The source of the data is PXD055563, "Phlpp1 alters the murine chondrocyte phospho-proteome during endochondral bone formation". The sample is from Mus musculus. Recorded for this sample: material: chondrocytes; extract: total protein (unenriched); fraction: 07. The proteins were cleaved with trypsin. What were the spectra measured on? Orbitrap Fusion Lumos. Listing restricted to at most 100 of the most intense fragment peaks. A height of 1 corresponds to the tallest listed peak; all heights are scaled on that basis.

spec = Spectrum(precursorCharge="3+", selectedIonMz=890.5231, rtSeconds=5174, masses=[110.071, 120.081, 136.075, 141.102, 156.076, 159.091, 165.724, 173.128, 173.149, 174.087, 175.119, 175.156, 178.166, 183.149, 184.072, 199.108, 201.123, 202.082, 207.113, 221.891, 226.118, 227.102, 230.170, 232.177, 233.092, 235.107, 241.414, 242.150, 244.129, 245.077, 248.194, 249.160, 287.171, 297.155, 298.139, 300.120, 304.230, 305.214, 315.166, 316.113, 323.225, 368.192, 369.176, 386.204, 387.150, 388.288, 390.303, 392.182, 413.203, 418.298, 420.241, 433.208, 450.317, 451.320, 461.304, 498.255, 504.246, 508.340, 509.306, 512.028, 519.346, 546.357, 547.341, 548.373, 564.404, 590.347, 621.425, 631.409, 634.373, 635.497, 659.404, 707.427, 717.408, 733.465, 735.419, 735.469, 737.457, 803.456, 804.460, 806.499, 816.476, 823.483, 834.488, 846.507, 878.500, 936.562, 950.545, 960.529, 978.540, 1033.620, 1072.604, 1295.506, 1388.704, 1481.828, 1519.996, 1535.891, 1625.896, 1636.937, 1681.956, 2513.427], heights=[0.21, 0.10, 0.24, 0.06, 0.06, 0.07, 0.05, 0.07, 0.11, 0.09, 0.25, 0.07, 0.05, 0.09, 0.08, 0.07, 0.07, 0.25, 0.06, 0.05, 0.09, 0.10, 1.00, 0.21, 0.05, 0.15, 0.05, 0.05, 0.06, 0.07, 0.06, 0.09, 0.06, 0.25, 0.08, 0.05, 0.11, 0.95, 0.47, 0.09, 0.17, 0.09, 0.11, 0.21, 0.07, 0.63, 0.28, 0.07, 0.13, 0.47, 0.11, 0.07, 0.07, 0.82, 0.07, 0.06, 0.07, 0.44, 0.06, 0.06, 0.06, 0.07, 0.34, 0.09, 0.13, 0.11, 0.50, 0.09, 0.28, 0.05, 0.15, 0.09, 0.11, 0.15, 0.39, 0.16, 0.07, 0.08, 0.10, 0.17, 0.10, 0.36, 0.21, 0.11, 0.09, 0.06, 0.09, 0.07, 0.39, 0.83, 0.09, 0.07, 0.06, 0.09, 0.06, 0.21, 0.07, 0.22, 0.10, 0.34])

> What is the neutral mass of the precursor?
2668.547 Da, found by subtracting 1.00728 from the m/z and multiplying the difference by 3.

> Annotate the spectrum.
451.32 [y1]; 508.34 [y2]; 621.43 [y3]; 823.48 [y5]; 936.56 [y6]; 1033.62 [y7]; 733.47 [y8^2+]; 846.51 [y10^2+]; 418.30 [b1]; 547.34 [b2]; 634.37 [b3]; 735.42 [b4]; 834.49 [b5]; 978.54 [b7]; 1636.94 [b10]; 717.41 [b4-H2O]; 816.48 [b5-H2O]; 960.53 [b7-H2O]; 1072.60 [b15-H2O^2+]; 390.30 [a1]; 519.35 [a2]; 707.43 [a4]; 950.55 [a7]; 226.12 [int(VGS-H2O)]; 244.13 [int(VGS)]; 413.20 [int(PLSD)]; 659.40 [int(PEK[+304.2071])]; 305.21 [tag ion]

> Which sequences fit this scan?
[+304.2071]-LESTVGSPEK[+304.2071]PLSDLGK[+304.2071] 99%

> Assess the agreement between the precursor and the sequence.
The m/z should be 890.5229 in theory, so the error is +0.2 ppm.

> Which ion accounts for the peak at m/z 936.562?
Identity of m/z 936.562: y6 - the last 6 residues (LSDLGK), charge 1+.

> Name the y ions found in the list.
y1, y2, y3, y5, y6, y7, y8 and y10.